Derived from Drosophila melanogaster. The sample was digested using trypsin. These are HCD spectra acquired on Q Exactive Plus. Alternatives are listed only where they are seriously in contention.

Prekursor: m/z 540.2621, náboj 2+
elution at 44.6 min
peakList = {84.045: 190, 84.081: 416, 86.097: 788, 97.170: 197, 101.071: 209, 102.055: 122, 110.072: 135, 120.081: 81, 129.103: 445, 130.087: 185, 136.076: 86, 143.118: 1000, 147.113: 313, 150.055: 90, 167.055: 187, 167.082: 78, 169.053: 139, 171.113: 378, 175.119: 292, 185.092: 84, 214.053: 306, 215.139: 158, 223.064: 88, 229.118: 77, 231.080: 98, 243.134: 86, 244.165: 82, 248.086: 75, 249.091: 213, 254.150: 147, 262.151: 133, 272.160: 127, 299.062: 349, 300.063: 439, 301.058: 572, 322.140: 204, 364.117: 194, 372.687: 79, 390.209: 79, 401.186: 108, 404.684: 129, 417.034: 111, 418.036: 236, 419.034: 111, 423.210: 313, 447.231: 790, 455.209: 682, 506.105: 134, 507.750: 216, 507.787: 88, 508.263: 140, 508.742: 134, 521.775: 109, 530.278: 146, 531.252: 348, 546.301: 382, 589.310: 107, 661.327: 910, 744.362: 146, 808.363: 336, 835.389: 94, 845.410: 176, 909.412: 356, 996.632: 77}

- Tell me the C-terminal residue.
  Residue: arginine (R).

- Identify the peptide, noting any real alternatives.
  {"GITM(+15.99)DVGQSR": 0.99}

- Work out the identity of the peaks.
  84.05 Imm-Q-NH3, 86.10 Imm-L/I, 101.07 Imm-Q, 143.12 a2, 171.11 b2, 175.12 y1, 215.14 IT internal, 231.08 TM(+15.99)-H2O internal, 244.17 a3, 249.09 TM(+15.99) internal, 254.15 b3-H2O, 262.15 y2, 272.16 b3, 364.12 TM(+15.99)D internal, 372.69 y7-CH4SO++, 390.21 y3, 401.19 b4-H2O, 404.68 y7++, 423.21 y8-CH4SO++, 447.23 y4, 455.21 y8++, 508.26 prec-CH4SO++, 531.25 prec-H2O++, 546.30 y5, 661.33 y6, 744.36 y7-CH4SO, 808.36 y7, 845.41 y8-CH4SO, 909.41 y8

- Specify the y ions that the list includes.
  y1, y2, y3, y4, y5, y6, y7 and y8.

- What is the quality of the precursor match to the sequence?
  The calculated m/z equals 540.2611; accordingly, the error equals +1.8 ppm.

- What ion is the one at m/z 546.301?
  m/z 546.301: y5, the last 5 residues (VGQSR), charge 1+.